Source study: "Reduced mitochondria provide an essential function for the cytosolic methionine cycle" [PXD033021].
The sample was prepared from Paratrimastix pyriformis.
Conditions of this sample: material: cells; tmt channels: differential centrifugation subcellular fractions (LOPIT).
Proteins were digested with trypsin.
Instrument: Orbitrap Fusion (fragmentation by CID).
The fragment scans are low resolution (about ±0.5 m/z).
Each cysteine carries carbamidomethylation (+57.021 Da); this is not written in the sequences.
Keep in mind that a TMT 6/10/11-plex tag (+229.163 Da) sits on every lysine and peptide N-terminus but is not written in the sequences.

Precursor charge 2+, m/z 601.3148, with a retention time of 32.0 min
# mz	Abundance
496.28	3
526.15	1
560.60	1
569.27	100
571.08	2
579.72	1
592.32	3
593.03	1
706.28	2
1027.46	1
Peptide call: AEM[+15.9949]EHALR
Confidence: high
PTMs: oxidation on M3 | Calculated monoisotopic mass: 1200.6124 Da | Cleavages seen: 2 of 7 | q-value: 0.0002 | Order not shown by the fragments: A1-E4, H5-L7
Peak identities:
592.32,prec-18(2+)
496.28,y4
706.28,b4
1027.46,b7